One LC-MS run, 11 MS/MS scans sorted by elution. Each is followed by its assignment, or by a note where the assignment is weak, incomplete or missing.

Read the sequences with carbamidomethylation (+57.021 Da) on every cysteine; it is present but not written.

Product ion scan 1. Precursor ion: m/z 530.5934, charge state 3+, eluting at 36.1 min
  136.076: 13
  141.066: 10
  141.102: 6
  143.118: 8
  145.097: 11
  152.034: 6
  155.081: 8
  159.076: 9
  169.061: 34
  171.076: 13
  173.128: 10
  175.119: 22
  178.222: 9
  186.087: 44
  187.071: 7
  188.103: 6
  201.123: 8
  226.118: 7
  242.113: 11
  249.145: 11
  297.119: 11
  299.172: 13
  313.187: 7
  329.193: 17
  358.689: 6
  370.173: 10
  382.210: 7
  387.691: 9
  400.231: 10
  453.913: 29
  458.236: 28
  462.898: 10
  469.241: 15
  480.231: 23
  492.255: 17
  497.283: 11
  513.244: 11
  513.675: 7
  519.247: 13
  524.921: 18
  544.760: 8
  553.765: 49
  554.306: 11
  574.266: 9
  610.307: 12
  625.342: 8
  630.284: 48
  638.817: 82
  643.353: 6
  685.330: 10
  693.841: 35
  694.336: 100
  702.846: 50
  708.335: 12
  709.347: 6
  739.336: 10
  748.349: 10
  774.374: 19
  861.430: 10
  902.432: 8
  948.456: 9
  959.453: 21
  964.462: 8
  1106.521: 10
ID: no confident match

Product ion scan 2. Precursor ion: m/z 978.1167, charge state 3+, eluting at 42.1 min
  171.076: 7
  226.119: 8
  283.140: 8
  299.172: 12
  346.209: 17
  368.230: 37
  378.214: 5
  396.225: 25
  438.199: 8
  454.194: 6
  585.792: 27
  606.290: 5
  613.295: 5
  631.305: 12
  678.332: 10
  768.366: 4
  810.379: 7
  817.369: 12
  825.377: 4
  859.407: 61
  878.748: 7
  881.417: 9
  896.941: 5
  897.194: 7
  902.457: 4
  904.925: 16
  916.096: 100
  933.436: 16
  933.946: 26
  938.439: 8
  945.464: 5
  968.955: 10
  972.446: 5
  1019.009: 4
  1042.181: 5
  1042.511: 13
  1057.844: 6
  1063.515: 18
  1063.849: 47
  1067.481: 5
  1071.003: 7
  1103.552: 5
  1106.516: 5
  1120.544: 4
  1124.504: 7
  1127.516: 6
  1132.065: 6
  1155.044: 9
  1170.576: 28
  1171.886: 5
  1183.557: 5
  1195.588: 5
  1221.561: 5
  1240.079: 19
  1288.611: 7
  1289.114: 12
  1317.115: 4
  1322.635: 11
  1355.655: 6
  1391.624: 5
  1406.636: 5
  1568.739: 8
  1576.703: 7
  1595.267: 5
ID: GEP[+15.9949]GPP[+15.9949]GPAGFAGPP[+15.9949]GADGQPGAKGEP[+15.9949]GDAGAK, 65%
Ions assigned: 226.12: int(GPA); 283.14: int(GQP); 346.21: y4; 438.20: int(P[+15.9949]GPP[+15.9949]G); 454.19: b5; 585.79: y13++; 613.30: y7-H2O; 631.31: y7; 678.33: y15++; 817.37: y9; 904.93: y20++; 916.10: y31+++; 933.44: y21++; 945.46: y10; 968.96: y22++; 972.45: p-NH3+++; 1067.48: b12; 1071.00: y24++; 1106.52: y25++; 1124.50: b13; 1155.04: y26++; 1170.58: y13; 1183.56: y27++; 1221.56: b14; 1240.08: y28++; 1288.61: y29++; 1289.11: y29++ 13C; 1317.12: y30++; 1355.66: y15; 1391.62: b16

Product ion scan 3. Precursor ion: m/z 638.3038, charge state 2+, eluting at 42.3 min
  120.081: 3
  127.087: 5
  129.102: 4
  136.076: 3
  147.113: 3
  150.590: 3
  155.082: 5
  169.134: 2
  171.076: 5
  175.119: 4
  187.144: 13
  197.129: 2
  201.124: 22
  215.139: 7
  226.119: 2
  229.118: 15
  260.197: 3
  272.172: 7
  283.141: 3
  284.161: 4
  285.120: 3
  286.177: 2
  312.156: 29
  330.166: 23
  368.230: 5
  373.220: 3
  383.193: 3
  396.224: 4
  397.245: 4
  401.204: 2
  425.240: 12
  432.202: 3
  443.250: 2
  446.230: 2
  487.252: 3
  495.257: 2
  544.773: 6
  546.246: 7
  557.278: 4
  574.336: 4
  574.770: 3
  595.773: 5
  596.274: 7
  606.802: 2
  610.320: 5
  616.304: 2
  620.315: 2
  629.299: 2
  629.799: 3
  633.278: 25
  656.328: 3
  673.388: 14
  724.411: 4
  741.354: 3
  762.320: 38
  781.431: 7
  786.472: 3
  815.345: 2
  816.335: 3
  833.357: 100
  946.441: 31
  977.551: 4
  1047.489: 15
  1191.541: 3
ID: DLTIAESNCPR, 99%
Elemental formula: C51H86N16O20S; Explained intensity: 70%; Bond coverage: 9 of 10
Ions assigned: 175.12: y1; 187.14: int(LT-CO); 197.13: int(LT-H2O); 201.12: a2; 215.14: int(LT); 229.12: b2; 272.17: y2; 286.18: int(TIA); 312.16: b3-H2O; 330.17: b3; 401.20: int(IAES); 425.24: b4-H2O; 432.20: y3; 443.25: b4; 546.25: y4; 629.30: p-H2O++; 629.80: p-H2O++ 13C; 633.28: y5; 762.32: y6; 815.35: y7-H2O; 816.34: y7-NH3; 833.36: y7; 946.44: y8; 1047.49: y9

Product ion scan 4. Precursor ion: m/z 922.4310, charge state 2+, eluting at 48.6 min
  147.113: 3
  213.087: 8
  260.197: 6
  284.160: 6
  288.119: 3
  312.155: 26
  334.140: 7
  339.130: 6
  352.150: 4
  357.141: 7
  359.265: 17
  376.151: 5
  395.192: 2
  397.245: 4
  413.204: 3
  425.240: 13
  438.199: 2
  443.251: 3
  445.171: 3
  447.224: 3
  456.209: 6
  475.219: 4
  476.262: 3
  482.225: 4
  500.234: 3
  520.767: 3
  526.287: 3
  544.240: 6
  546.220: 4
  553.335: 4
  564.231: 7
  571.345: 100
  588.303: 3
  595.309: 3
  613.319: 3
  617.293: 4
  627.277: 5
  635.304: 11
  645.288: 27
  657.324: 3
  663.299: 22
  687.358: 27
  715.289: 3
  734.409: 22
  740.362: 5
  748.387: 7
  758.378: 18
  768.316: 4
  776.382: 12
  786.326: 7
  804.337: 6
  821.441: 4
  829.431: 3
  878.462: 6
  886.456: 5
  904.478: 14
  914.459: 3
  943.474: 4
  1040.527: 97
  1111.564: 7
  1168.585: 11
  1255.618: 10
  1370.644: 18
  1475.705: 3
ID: N[+0.9840]ATSVDSGAPGGAAPGGPGFR, 98%
Elemental formula: C77H118N24O29; Explained intensity: 34%; Bond coverage: 11 of 20
Ions assigned: 288.12: b3; 357.14: b4-H2O; 456.21: b5-H2O; 476.26: y4; 520.77: y12++; 687.36: y7; 715.29: b8-H2O; 786.33: b9-H2O; 804.34: b9; 829.43: y9; 886.46: y10; 943.47: y11; 1040.53: y12; 1111.56: y13; 1168.59: y14; 1255.62: y15; 1370.64: y16

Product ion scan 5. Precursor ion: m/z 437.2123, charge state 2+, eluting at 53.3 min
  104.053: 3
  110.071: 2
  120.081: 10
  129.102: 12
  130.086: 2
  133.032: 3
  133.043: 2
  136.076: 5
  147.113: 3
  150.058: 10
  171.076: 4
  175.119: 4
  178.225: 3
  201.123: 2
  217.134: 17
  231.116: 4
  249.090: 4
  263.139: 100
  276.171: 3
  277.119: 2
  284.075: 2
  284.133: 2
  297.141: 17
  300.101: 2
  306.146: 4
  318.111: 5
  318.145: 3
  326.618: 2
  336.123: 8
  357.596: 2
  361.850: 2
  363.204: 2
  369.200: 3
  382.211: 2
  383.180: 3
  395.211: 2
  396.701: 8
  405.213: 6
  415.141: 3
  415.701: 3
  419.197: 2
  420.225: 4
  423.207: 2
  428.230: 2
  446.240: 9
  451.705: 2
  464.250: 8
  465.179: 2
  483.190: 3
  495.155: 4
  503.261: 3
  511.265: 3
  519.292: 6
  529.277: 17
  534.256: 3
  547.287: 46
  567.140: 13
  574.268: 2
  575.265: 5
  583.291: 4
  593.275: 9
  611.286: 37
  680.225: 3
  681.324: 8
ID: KFSTM[+15.9949]PF, 90%
Elemental formula: C41H60N8O11S; Explained intensity: 62%; Bond coverage: 4 of 6
Ions assigned: 104.05: imm. M; 120.08: imm. F; 249.09: int(TM[+15.9949]); 263.14: y2; 276.17: b2; 297.14: b5-H2O++; 306.15: b5++; 318.11: int(STM[+15.9949]-H2O); 336.12: int(STM[+15.9949]); 363.20: b3; 405.21: p-CH4SO++; 446.24: b4-H2O; 464.25: b4; 483.19: int(FSTM[+15.9949]); 534.26: y5-CH4SO; 547.29: b5-CH4SO; 583.29: a5; 593.28: b5-H2O; 611.29: b5; 681.32: y6-CH4SO

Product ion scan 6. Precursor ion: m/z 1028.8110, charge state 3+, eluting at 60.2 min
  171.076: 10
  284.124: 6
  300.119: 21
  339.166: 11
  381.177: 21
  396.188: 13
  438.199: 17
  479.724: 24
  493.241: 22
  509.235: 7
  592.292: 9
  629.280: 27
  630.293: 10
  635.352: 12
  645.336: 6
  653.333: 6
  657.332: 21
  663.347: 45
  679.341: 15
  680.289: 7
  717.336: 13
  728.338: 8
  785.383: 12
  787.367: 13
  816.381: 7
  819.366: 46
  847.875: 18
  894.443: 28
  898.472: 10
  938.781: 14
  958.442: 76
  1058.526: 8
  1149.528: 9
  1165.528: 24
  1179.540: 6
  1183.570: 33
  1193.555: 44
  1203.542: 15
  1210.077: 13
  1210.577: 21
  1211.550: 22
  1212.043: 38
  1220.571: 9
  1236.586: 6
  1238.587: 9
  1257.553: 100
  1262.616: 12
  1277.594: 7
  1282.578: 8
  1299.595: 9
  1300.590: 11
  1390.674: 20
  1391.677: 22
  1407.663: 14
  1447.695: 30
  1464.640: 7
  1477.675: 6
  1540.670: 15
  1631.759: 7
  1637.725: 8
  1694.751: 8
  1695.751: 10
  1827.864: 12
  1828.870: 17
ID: GLPGPP[+15.9949]GAP[+15.9949]GPQGFQGPPGEP[+15.9949]GEP[+15.9949]GASGPM[+15.9949]GPR, 15%; or GLP[+15.9949]GPPGAP[+15.9949]GPQGFQGPPGEP[+15.9949]GEP[+15.9949]GASGPM[+15.9949]GPR, 15%
Localization is not certain.
Ions assigned, taking the likeliest candidate: 171.08: int(P[+15.9949]G); 284.12: int(PGE); 300.12: int(GEP[+15.9949]); 339.17: int(PP[+15.9949]GA); 381.18: int(PPGE); 396.19: int(P[+15.9949]GPQ); 479.72: y10++; 493.24: int(PGPP[+15.9949]GA); 509.24: int(PP[+15.9949]GAP[+15.9949]G); 629.28: y13++; 635.35: a8; 645.34: b8-H2O; 653.33: y7-CH4SO; 663.35: b8; 717.34: y7; 787.37: y17-CH4SO++; 819.37: y17++; 847.88: y18++; 894.44: y10-CH4SO; 958.44: y10; 1058.53: b12; 1179.54: y25-CH4SO++; 1193.56: y13-CH4SO; 1211.55: y25++; 1212.04: y25++ 13C; 1257.55: y13; 1262.62: b14; 1390.67: b15; 1391.68: b15 13C; 1447.70: b16; 1540.67: y16; 1637.73: y17; 1694.75: y18; 1695.75: y18 13C; 1827.86: b20; 1828.87: b20 13C

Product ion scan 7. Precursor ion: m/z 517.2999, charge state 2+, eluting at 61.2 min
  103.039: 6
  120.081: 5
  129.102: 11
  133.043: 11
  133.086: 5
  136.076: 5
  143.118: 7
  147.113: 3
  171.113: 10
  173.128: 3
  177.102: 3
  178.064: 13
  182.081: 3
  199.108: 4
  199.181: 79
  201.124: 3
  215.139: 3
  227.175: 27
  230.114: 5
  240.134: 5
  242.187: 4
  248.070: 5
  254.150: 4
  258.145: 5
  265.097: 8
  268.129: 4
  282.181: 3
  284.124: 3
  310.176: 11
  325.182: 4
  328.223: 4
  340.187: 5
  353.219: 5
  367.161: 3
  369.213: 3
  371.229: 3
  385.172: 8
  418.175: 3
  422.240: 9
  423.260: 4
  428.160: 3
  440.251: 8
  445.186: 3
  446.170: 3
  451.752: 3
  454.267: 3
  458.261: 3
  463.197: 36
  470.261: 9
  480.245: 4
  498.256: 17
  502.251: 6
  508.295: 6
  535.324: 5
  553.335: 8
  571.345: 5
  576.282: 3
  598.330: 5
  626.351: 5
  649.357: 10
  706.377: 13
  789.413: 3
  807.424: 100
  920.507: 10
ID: IITGPEIKY, 99%
Elemental formula: C49H80N10O14; Explained intensity: 55%; Bond coverage: 7 of 8
Ions assigned: 136.08: imm. Y; 182.08: y1; 199.18: a2; 215.14: int(IT); 227.18: b2; 242.19: int(IK); 284.12: int(GPE); 310.18: y2; 325.18: y5++; 328.22: b3; 340.19: int(PEI); 353.22: int(EIK-H2O); 369.21: int(ITGP); 371.23: int(EIK); 385.17: int(TGPE); 423.26: y3; 451.75: y8-H2O++; 508.30: p-H2O++; 649.36: y5; 706.38: y6; 789.41: y7-H2O; 807.42: y7; 920.51: y8

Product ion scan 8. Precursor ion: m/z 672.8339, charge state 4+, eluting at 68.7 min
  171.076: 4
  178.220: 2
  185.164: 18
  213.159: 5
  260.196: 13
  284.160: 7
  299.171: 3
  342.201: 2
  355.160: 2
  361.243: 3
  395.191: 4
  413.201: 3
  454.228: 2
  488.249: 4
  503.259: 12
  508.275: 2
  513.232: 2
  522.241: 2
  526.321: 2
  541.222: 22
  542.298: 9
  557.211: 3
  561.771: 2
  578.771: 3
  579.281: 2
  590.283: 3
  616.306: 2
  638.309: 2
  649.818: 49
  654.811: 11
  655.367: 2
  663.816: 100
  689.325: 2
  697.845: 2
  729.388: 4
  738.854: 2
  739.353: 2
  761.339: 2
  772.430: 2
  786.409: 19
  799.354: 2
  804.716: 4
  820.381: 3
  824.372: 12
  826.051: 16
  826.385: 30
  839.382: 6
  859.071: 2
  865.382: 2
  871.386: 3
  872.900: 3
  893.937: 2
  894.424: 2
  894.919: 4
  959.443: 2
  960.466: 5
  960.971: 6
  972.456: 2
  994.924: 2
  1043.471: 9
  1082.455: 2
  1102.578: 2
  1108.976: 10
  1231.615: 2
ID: no reliable match

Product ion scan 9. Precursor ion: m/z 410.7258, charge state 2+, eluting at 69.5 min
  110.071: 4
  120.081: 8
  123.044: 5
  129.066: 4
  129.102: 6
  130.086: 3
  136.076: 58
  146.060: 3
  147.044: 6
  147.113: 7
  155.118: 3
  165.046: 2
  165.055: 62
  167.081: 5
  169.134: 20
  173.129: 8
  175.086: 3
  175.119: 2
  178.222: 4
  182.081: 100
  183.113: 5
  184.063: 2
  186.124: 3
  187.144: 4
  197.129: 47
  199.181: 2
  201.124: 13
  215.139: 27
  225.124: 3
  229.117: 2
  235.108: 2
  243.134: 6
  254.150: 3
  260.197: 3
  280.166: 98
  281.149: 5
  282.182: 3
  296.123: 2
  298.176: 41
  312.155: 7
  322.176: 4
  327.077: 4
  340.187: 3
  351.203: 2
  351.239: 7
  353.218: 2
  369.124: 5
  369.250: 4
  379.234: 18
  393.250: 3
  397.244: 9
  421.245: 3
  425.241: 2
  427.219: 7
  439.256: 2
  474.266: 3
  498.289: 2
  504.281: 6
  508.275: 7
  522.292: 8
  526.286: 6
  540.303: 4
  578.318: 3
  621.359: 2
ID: EIPVTVY, 95%
Elemental formula: C39H61N7O12; Explained intensity: 53%; Bond coverage: 5 of 6
Ions assigned: 136.08: imm. Y; 182.08: y1; 215.14: a2; 225.12: b2-H2O; 243.13: b2; 280.17: int(PVT-H2O); 281.15: y2; 298.18: int(PVT); 322.18: b3-H2O; 340.19: b3; 397.24: int(PVTV); 421.25: b4-H2O; 439.26: b4; 522.29: b5-H2O; 540.30: b5; 578.32: y5; 621.36: b6-H2O

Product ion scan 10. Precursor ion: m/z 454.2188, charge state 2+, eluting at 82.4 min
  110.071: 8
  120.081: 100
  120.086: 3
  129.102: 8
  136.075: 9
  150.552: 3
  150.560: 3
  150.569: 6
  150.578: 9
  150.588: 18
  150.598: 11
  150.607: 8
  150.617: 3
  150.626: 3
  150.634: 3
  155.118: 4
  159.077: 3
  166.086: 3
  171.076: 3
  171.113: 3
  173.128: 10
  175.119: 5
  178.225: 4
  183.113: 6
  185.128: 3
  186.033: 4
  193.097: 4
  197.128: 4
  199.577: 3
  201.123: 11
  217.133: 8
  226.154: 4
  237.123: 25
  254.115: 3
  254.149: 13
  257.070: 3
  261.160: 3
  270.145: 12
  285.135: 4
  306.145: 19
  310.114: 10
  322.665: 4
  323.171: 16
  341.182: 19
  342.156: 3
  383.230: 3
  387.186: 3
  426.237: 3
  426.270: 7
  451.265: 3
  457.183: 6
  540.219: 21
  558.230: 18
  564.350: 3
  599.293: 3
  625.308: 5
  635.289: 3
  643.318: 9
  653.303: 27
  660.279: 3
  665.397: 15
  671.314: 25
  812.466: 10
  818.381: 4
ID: DGHFTLFA, 98%
Elemental formula: C43H58N10O12; Explained intensity: 45%; Bond coverage: 5 of 7
Ions assigned: 110.07: imm. H; 120.08: imm. F; 237.12: y2; 261.16: int(LF); 285.14: int(HF); 310.11: b3; 342.16: int(GHF); 457.18: b4; 540.22: b5-H2O; 558.23: b5; 643.32: a6; 653.30: b6-H2O; 671.31: b6; 818.38: b7

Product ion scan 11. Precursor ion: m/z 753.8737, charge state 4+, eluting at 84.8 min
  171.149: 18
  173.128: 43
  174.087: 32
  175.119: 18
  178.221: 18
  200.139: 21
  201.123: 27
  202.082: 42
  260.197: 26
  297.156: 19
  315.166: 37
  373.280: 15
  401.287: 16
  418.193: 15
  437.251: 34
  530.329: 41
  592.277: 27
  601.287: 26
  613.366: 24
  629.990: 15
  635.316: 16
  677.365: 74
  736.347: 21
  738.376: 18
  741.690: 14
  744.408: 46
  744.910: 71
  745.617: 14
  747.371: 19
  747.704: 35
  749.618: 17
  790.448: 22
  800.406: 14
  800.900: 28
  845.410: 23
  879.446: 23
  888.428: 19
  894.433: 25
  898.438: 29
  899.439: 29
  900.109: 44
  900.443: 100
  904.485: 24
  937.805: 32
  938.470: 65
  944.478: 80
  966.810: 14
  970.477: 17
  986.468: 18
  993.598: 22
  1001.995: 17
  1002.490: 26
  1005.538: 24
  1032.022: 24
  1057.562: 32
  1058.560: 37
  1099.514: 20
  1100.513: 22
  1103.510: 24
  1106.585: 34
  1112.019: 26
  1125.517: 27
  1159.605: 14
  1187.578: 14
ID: NSLFEYQKN[+0.9840]NKDSHSLTTNIM[+15.9949]EILR, 75%; or NSLFEYQKNN[+0.9840]KDSHSLTTNIM[+15.9949]EILR, 15%
Localization is not certain.
Ions assigned, taking the likeliest candidate: 174.09: a2; 175.12: y1; 202.08: b2; 297.16: b3-H2O; 315.17: b3; 401.29: y3; 530.33: y4; 613.37: y5-CH4SO; 629.99: y16+++; 677.37: y5; 749.62: p-NH3++++; 790.45: y6; 900.11: y22+++; 900.44: y22+++ 13C; 904.49: y7; 937.81: y23+++; 944.48: y16++; 966.81: y24+++; 1002.00: y17++; 1002.49: y17++ 13C; 1005.54: y8; 1103.51: b19-NH3++; 1106.59: y9; 1112.02: b19++; 1125.52: b9

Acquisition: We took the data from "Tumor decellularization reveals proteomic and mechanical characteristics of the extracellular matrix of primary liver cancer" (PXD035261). The sample is from Homo sapiens. The protease here was trypsin. Fragmentation by HCD; spectra measured on Orbitrap Fusion Lumos.